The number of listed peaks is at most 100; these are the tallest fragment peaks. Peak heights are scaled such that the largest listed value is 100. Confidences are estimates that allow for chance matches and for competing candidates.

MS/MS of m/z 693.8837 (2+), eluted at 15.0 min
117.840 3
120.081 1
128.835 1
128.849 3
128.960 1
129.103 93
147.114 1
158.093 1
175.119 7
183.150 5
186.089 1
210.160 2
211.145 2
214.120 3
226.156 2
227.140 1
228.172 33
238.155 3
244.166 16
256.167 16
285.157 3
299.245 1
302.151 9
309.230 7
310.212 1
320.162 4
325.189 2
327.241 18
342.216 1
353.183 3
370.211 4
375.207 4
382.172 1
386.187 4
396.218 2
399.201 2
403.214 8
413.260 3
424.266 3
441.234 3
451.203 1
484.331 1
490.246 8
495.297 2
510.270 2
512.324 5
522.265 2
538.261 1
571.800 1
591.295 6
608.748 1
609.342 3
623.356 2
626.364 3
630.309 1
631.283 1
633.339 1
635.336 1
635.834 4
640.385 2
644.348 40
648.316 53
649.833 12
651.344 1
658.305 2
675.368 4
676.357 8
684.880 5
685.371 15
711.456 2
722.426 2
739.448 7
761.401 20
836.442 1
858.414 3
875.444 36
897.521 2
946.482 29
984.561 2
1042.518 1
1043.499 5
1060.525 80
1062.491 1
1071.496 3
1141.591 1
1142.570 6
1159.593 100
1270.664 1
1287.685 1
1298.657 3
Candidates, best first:
1. VKVNANIGTSPMR: 0.99
PTMs: none | Mass error: +5.7 ppm | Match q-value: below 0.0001 | Taxon: Nitratidesulfovibrio vulgaris | Observed mass: 1385.753 Da
Annotation: 175.119 (y1), 403.214 (y3), 490.246 (y4), 591.295 (y5), 648.316 (y6), 761.401 (y7), 875.444 (y8), 946.482 (y9), 1060.525 (y10), 1159.593 (y11), 1287.685 (y12), 644.348 (y12++), 228.172 (b2), 327.241 (b3), 512.324 (b5), 626.364 (b6), 739.448 (b7), 897.521 (b9), 158.093 (y1-NH3), 386.187 (y3-NH3), 630.309 (y6-H2O), 631.283 (y6-NH3), 858.414 (y8-NH3), 1042.518 (y10-H2O), 1043.499 (y10-NH3), 1141.591 (y11-H2O), 1142.570 (y11-NH3), 1270.664 (y12-NH3), 635.834 (y12-NH3++), 210.160 (b2-H2O), 211.145 (b2-NH3), 309.230 (b3-H2O), 310.212 (b3-NH3), 495.297 (b5-NH3), 609.342 (b6-NH3), 722.426 (b7-NH3), 299.245 (a3), 711.456 (a7), 684.880 (precursor-H2O++), 685.371 (precursor-NH3++), 186.089 (internal-NA), 214.120 (internal-VN), 285.157 (internal-VNA), 342.216 (internal-KVN), 399.201 (internal-VNAN)

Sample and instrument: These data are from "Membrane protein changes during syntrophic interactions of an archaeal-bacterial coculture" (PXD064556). The study covers Nitratidesulfovibrio vulgaris str. Hildenborough and Methanococcus maripaludis S2. Sample details: material: whole cells; medium: CCMA medium, anaerobic, 37 °C; time: stationary phase. Digest: trypsin. Instrument and fragmentation method: Orbitrap Exploris 480, HCD.